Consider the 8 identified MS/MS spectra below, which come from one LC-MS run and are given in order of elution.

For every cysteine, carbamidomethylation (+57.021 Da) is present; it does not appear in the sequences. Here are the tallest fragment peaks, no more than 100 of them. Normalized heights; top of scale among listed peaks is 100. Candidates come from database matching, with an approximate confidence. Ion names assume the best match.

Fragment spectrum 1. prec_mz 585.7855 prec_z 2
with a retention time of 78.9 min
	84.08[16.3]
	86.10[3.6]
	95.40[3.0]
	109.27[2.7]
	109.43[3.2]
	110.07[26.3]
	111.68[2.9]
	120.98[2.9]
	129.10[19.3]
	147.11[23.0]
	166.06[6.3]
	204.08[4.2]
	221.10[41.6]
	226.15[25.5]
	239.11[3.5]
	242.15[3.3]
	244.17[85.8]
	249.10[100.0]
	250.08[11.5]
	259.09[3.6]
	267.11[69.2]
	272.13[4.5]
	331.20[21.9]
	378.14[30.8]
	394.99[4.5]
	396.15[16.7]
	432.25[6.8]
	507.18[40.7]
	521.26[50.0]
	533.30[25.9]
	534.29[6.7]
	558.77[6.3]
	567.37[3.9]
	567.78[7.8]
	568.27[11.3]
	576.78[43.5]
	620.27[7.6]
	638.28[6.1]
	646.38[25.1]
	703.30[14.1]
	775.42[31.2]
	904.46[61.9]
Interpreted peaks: y1 +K = 147.11; y2 +P = 244.17; y3 +S = 331.20; y4 +T = 432.25; y5 +T = 533.30; y6 +I = 646.38; y7 +E = 775.42; y8 +E = 904.46; y9 2+ +H = 521.26; b2 +EH = 267.11; b3 +E = 396.15; b5 +EI = 638.28; y1-H2O = 129.10; y2-H2O = 226.15; b2-H2O = 249.10; b3-H2O = 378.14; b4-H2O = 507.18; b5-H2O = 620.27; a2 = 239.11; precursor-H2O 2+ = 576.78; internal EE = 259.09; imm(K-NH3) = 84.08; imm(L/I) = 86.10; imm(H) = 110.07
Candidates: {"EHEEITTSPK": 0.99}
Chemical formula: C49H79N13O20
Bonds covered: 9 of 9
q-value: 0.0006
Measured neutral mass: 1169.556 Da

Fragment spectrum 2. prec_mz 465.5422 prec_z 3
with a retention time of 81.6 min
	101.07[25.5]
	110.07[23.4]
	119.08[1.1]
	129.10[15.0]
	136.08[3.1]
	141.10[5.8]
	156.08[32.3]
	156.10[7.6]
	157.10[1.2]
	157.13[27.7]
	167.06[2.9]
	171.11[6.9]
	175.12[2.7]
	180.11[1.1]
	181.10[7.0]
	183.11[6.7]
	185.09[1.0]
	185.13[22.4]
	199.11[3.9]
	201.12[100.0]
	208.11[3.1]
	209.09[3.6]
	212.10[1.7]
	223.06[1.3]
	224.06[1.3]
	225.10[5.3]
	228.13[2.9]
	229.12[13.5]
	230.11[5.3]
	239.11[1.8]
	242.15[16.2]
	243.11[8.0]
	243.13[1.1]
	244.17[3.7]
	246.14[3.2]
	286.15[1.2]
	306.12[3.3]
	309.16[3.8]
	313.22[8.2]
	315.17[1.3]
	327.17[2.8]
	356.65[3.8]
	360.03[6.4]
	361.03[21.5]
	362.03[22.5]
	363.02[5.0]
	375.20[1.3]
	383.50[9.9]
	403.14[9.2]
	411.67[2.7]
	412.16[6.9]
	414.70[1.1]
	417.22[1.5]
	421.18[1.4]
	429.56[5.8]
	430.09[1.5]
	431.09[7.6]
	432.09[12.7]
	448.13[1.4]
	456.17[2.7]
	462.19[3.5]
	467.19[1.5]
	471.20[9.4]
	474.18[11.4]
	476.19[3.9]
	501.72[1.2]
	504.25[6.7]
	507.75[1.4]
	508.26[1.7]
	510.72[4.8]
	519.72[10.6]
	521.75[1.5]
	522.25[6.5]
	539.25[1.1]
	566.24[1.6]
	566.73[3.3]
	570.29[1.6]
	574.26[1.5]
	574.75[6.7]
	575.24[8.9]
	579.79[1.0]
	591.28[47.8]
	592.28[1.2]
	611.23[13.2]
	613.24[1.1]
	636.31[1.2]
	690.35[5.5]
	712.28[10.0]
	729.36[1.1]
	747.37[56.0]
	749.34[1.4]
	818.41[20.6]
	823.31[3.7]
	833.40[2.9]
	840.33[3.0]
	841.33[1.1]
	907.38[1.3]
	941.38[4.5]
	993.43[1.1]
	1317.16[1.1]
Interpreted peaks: y1 +H = 156.08; y2 +S = 243.11; y3 +C = 403.14; y4 +A = 474.18; y5 +H = 611.23; y5 2+ = 306.12; y6 +T = 712.28; y6 2+ = 356.65; y7 +Q = 840.33; y8 +T = 941.38; y8 2+ = 471.20; y9 2+ +P = 519.72; b2 +DI = 229.12; y2-H2O = 225.10; y4-H2O = 456.17; y7-NH3 = 823.31; y7-H2O 2+ = 411.67; y7-NH3 2+ = 412.16; y8-H2O 2+ = 462.19; y9-H2O 2+ = 510.72; y10-H2O 2+ = 574.75; y10-NH3 2+ = 575.24; a2 = 201.12; internal QPT-H2O = 309.16; internal QPT = 327.17; internal PTQTHA = 636.31; imm(Q) = 101.07; imm(H) = 110.07
Candidates: {"DIQPTQTHACSH": 0.99}
Chemical formula: C56H87N19O21S
Bonds covered: 10 of 11
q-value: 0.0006
Measured neutral mass: 1393.605 Da

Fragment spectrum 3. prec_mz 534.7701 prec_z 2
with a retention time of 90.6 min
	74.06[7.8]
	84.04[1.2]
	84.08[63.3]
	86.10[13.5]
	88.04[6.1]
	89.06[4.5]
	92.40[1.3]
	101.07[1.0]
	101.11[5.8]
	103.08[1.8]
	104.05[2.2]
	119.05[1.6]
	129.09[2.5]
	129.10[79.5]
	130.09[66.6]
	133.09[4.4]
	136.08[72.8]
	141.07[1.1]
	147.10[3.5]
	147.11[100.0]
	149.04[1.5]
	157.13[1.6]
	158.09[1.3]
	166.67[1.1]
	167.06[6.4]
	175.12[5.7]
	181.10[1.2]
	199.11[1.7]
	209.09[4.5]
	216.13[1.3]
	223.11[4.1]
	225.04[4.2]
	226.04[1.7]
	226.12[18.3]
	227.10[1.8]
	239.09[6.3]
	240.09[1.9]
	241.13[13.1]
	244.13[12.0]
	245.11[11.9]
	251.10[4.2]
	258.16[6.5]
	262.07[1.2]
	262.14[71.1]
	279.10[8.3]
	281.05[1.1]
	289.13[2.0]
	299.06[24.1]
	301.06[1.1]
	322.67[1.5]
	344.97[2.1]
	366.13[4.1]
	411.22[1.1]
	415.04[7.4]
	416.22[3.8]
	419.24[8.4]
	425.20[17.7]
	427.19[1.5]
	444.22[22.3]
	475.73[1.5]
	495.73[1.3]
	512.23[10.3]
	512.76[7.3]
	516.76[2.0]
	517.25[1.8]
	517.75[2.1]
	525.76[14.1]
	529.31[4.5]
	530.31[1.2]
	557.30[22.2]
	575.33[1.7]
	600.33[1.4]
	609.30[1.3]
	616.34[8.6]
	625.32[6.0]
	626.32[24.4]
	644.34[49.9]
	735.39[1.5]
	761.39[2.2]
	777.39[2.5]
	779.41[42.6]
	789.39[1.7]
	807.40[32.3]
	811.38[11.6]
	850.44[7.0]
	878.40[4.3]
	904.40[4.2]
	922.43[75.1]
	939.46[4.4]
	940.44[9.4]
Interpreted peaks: y1 +K = 147.11; y2 +D = 262.14; y3 +Y = 425.20; y4 +S = 512.23; y5 +L = 625.32; y7 +GE = 811.38; b2 +TR = 258.16; b4 +GE = 444.22; b5 +L = 557.30; b6 +S = 644.34; b6 2+ = 322.67; b7 +Y = 807.40; b8 +D = 922.43; y1-H2O = 129.10; y1-NH3 = 130.09; y2-H2O = 244.13; y2-NH3 = 245.11; y8-NH3 2+ = 475.73; b2-NH3 = 241.13; b4-NH3 = 427.19; b6-H2O = 626.32; b7-H2O = 789.39; a1 = 74.06; a4 = 416.22; a5 = 529.31; a6 = 616.34; a7 = 779.41; precursor-H2O 2+ = 525.76; internal SY-CO = 223.11; internal SY = 251.10; internal YD = 279.10; internal SYD = 366.13; imm(E-H2O) = 84.04; imm(K-NH3) = 84.08; imm(L/I) = 86.10; imm(D) = 88.04; imm(K) = 101.11; imm(Y) = 136.08
Candidates: {"TRGELSYDK": 0.99}
Chemical formula: C45H73N13O17
Bonds covered: 6 of 8
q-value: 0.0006
Measured neutral mass: 1067.526 Da

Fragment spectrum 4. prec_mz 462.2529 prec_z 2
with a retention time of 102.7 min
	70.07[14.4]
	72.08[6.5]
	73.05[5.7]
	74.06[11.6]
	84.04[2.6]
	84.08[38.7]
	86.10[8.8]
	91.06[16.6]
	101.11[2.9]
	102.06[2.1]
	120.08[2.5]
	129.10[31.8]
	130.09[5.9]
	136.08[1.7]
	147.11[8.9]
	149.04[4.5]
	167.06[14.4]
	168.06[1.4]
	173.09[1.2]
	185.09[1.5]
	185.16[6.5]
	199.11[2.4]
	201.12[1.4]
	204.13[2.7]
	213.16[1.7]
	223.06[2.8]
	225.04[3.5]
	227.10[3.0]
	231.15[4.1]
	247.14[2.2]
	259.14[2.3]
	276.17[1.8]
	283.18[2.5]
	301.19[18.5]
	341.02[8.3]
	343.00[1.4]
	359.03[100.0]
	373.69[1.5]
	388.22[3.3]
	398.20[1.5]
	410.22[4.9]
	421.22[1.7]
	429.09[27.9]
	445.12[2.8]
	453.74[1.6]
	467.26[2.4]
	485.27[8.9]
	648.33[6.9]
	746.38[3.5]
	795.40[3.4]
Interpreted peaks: y1 +K = 147.11; y2 +G = 204.13; y3 +P = 301.19; y4 +S = 388.22; y5 +P = 485.27; y6 +Y = 648.33; y7 +F = 795.40; y7 2+ = 398.20; b2 +KF = 276.17; y1-H2O = 129.10; y1-NH3 = 130.09; y3-H2O = 283.18; y5-H2O = 467.26; b2-NH3 = 259.14; b3-H2O = 421.22; a1 = 101.11; precursor-NH3 2+ = 453.74; imm(P) = 70.07; imm(K-NH3) = 84.08; imm(F) = 120.08; imm(Y) = 136.08
Candidates: {"KFYPSPGK": 0.99}
Chemical formula: C45H66N10O11
Bonds covered: 7 of 7
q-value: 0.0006
Measured neutral mass: 922.491 Da

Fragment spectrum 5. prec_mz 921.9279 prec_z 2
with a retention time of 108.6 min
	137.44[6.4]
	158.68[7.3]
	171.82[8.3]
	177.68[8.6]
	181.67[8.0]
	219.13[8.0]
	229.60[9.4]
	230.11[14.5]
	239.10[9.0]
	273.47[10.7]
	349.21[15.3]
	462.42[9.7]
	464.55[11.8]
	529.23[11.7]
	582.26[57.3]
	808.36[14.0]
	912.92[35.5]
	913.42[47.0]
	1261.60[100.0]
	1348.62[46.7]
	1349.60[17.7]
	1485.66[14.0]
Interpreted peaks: y3 +TTK = 349.21; y7 = 808.36; y11 = 1261.60; y12 +S = 1348.62; y13 +H = 1485.66; b2 +TQ = 230.11; b5 +QHS = 582.26; precursor-H2O 2+ = 912.92; precursor-NH3 2+ = 913.42
Candidates: {"TQQHSPQDLSNEETTK": 0.90}
Chemical formula: C74H119N23O32
Bonds covered: 6 of 15
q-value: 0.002
Measured neutral mass: 1841.841 Da

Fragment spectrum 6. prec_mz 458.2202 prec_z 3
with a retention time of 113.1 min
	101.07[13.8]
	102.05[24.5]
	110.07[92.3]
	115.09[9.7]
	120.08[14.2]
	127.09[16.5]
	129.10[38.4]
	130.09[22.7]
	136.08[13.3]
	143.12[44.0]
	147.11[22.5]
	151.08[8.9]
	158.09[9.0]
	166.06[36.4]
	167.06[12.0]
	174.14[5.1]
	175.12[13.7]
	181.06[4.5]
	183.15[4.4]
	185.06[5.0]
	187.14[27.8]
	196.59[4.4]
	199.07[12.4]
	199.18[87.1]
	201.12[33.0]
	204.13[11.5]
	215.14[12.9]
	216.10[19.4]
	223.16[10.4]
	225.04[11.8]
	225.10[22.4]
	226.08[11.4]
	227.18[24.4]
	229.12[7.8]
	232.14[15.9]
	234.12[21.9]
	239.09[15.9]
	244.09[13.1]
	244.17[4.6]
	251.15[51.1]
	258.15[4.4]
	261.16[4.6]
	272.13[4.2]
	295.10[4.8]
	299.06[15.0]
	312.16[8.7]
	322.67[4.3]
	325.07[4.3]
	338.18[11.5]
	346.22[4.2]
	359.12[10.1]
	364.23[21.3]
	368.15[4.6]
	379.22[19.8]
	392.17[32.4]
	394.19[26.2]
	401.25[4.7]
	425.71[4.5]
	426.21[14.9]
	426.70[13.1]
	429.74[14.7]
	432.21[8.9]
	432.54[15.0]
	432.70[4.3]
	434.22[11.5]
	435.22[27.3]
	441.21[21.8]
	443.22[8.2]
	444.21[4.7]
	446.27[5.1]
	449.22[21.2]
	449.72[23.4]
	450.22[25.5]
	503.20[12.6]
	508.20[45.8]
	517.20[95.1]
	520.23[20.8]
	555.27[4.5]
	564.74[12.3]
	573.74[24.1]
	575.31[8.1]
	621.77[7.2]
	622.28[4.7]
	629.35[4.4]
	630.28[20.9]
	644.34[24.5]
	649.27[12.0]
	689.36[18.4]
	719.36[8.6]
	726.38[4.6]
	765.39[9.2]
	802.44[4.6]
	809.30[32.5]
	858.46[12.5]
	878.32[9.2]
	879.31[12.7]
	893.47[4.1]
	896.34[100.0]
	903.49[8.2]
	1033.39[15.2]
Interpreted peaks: y1 +R = 175.12; y2 +G = 232.14; y3 +C = 392.17; y3 2+ = 196.59; y4 +Q = 520.23; y5 +E = 649.27; y6 +C = 809.30; y7 +S = 896.34; y8 +H = 1033.39; y8 2+ = 517.20; y9 2+ +I = 573.74; y10 2+ +L = 630.28; b2 +IL = 227.18; y1-NH3 = 158.09; y4-NH3 = 503.20; y7-H2O = 878.32; y7-NH3 = 879.31; y8-H2O 2+ = 508.20; y9-H2O 2+ = 564.74; y10-NH3 2+ = 621.77; a2 = 199.18; internal IHS = 338.18; internal LIH = 364.23; imm(Q) = 101.07; imm(E) = 102.05; imm(H) = 110.07
Candidates: {"ILIHSCEQCGR": 0.99}
Chemical formula: C55H93N19O18S2
Bonds covered: 10 of 10
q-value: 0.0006
Measured neutral mass: 1371.639 Da

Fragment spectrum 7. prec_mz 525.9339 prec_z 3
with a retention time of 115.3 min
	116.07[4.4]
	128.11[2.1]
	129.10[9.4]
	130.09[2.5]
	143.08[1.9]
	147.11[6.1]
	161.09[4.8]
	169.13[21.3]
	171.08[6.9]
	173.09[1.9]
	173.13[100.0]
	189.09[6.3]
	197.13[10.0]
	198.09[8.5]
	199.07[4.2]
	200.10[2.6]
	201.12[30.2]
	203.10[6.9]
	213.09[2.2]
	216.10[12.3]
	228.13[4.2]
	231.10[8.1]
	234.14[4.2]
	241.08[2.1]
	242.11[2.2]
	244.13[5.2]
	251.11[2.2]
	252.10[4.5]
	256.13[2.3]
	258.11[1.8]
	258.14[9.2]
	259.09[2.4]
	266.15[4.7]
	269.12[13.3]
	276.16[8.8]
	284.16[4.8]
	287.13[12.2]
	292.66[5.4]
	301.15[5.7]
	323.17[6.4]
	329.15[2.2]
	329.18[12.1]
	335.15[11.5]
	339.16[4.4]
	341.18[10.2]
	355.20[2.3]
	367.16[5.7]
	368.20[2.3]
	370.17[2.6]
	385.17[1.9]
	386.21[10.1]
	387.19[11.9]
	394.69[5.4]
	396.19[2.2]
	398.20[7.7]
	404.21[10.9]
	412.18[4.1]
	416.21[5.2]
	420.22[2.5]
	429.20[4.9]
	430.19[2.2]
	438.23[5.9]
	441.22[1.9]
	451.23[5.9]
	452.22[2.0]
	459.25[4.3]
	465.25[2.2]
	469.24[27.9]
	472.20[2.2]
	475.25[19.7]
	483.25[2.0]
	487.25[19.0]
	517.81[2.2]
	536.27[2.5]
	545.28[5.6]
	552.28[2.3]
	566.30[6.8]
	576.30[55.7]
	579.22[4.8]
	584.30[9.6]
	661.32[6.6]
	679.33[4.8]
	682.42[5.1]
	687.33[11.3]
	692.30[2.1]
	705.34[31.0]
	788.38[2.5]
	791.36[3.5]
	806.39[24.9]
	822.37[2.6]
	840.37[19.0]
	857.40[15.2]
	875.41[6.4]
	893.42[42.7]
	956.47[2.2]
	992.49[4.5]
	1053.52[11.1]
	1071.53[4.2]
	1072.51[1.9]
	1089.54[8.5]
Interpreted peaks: y1 +K = 147.11; y2 +E = 276.16; y3 +Q = 404.21; y4 +A = 475.25; y5 +T = 576.30; y6 +E = 705.34; y7 +T = 806.39; y8 +S = 893.42; y9 +V = 992.49; y10 +P = 1089.54; y10 2+ = 545.28; b2 +TV = 201.12; b3 +Q = 329.18; b4 +S = 416.21; b5 +A = 487.25; b6 +P = 584.30; y1-H2O = 129.10; y1-NH3 = 130.09; y2-H2O = 258.14; y3-H2O = 386.21; y3-NH3 = 387.19; y6-H2O = 687.33; y7-H2O = 788.38; y7-H2O 2+ = 394.69; y8-H2O = 875.41; y10-H2O = 1071.53; y10-NH3 = 1072.51; y10-H2O 2+ = 536.27; y13-H2O 2+ = 679.33; b4-H2O = 398.20; b5-H2O = 469.24; b6-H2O = 566.30; a2 = 173.13; a5 = 459.25; internal ST-CO = 161.09; internal PV-CO = 169.13; internal ST-H2O = 171.08; internal TA = 173.09; internal ST = 189.09; internal PV = 197.13; internal QS-H2O = 198.09; internal AQ = 200.10; internal TE-CO = 203.10; internal TE-H2O = 213.09; internal QS = 216.10; internal VQ = 228.13; internal TE = 231.10; internal SAP = 256.13; internal QE = 258.11; internal PVS-H2O = 266.15; internal QSA-H2O = 269.12; internal PVS = 284.16; internal QSA = 287.13; internal TAQ = 301.15; internal AQE = 329.15; internal SAPV = 355.20; internal ETAQ = 430.19
Candidates: {"TVQSAPVSTETAQEK": 0.99}
Chemical formula: C65H110N18O27
Bonds covered: 13 of 14
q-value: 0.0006
Measured neutral mass: 1574.780 Da

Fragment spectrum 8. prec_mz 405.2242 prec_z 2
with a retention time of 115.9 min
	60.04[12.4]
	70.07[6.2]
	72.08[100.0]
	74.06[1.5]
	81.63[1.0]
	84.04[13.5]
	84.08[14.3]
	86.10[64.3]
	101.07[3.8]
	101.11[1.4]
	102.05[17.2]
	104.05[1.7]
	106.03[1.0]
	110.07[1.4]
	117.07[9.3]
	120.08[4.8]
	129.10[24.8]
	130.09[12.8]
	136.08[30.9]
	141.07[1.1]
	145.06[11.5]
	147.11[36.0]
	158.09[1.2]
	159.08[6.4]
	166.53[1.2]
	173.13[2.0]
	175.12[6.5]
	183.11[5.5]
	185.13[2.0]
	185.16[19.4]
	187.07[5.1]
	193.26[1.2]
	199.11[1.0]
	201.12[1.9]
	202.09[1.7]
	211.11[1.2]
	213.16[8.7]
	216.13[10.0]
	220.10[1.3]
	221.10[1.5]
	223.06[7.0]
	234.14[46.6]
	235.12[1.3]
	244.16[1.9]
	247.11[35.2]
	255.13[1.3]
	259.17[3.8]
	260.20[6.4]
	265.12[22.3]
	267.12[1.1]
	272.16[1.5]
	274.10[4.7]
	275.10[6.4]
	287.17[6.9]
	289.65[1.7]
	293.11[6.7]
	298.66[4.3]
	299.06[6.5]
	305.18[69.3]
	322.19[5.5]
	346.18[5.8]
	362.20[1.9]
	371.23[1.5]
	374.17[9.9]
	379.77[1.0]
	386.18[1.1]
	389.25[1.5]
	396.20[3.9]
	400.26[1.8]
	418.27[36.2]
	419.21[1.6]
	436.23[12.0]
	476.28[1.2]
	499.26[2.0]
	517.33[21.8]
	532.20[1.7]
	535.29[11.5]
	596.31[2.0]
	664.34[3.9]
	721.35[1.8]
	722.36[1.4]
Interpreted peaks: y1 +K = 147.11; y2 +S = 234.14; y3 +A = 305.18; y4 +I = 418.27; y5 +V = 517.33; y5 2+ = 259.17; b2 +EY = 293.11; y1-H2O = 129.10; y1-NH3 = 130.09; y2-H2O = 216.13; y3-H2O = 287.17; y4-H2O = 400.26; y4-NH3 2+ = 201.12; b2-H2O = 275.10; b3-H2O = 374.17; a1 = 102.05; a2 = 265.12; internal AS-H2O = 141.07; internal AS = 159.08; internal IA = 185.13; internal VI-CO = 185.16; internal VI = 213.16; internal IAS = 272.16; internal VIAS = 371.23; imm(S) = 60.04; imm(V) = 72.08; imm(E-H2O) = 84.04; imm(K-NH3) = 84.08; imm(L/I) = 86.10; imm(K) = 101.11; imm(Y) = 136.08
Candidates: {"EYVIASK": 0.95}
Chemical formula: C37H60N8O12
Bonds covered: 5 of 6
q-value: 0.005
Measured neutral mass: 808.434 Da

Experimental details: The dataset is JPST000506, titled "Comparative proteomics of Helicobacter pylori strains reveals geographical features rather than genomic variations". Sample details: organism: Helicobacter pylori. Enzymatic digestion was performed using trypsin.